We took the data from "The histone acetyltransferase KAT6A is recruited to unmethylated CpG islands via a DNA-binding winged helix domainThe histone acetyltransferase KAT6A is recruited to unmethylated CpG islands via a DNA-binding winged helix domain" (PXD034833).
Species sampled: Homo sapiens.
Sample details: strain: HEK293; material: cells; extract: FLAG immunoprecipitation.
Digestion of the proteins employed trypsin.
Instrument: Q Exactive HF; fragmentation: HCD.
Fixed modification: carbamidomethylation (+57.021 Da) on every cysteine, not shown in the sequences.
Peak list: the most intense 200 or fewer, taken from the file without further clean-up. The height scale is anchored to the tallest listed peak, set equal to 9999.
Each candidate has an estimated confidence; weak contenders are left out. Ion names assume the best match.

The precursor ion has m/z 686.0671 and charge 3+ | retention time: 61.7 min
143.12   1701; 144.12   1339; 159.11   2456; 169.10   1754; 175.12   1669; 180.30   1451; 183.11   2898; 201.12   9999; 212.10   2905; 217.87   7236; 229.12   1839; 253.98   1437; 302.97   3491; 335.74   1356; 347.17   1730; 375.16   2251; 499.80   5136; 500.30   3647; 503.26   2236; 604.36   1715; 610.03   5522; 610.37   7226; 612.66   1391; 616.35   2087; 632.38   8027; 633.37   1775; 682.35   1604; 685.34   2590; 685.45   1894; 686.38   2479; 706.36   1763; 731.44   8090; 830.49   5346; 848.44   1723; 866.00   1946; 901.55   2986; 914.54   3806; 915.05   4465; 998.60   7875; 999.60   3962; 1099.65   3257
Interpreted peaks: y5 at 632.38; y6 at 731.44; y7 at 830.49; y8 at 901.55; y9 at 998.60; y9++ at 499.80; y10 at 1099.65; y15++ at 866.00; y16++ at 914.54; y16+++ at 610.03; b2 at 229.12; a2 at 201.12; int PA at 169.10; int PN at 212.10; int PNY at 375.16; int PNYK at 503.26; int PNYKL at 616.35; y9++ iso1 at 500.30; y16+++ iso1 at 610.37; y16++ iso1 at 915.05; y9 iso1 at 999.60
Putative peptide: EVPNYKLITPAVVSERLK, probability 90%
Mods: none
Monoisotopic mass: 2055.1728 Da
Precursor mass error: +3.2 ppm
Intensity explained: 68%
Bond coverage: 8 of 17
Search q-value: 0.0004
Precursor neutral mass: 2055.179 Da
Residues the ladder does not order: E1-V2, N4-I8, S14-K18